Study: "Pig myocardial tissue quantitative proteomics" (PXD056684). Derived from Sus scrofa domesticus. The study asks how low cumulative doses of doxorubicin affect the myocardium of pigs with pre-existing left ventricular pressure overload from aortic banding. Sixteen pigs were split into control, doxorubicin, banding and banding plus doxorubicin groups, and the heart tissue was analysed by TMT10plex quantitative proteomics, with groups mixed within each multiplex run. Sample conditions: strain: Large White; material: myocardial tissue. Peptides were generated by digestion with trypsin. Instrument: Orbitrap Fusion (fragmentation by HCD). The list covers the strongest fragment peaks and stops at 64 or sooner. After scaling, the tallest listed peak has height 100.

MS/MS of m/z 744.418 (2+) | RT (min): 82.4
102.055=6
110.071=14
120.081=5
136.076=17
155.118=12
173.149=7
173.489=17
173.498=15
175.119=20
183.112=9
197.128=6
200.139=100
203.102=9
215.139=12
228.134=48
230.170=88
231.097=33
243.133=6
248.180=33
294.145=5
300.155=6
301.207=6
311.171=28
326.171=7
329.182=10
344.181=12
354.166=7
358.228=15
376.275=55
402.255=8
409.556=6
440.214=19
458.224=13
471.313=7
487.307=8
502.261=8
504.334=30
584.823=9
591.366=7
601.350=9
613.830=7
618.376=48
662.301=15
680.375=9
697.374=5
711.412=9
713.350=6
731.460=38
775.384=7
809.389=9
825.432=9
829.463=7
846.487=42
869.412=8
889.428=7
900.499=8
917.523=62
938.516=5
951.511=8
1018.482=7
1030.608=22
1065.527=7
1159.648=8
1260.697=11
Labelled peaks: 376.275 -> y_1 +K(tmt); 504.334 -> y_2 +Q; 618.376 -> y_3 +N; 731.460 -> y_4 +L; 846.487 -> y_5 +D; 917.523 -> y_6 +A; 1030.608 -> y_7 +I; 1159.648 -> y_8 +E; 1260.697 -> y_9 +T; 228.134 -> b_2 +NI; 329.182 -> b_3 +T; 458.224 -> b_4 +E; 487.307 -> y_2-NH3; 601.350 -> y_3-NH3; 829.463 -> y_5-NH3; 900.499 -> y_6-NH3; 311.171 -> b_3-H2O; 440.214 -> b_4-H2O; 200.139 -> a_2; 197.128 -> int IT-H2O; 203.102 -> int TE-CO; 215.139 -> int IT; 231.097 -> int TE; 243.133 -> int EI; 300.155 -> int IAD; 326.171 -> int ITE-H2O; 344.181 -> int ITE; 102.055 -> Imm-E; 230.170 -> whole tag
Possible peptides: {"NITEIADLNQK(tmt)": "99%"}
Formula: C61[13C]4H111N16[15N]O22
Intensity explained: 69%
Bonds covered: 9 of 10
Measured neutral mass: 1486.821 Da
Order not shown by the fragments: N1-I2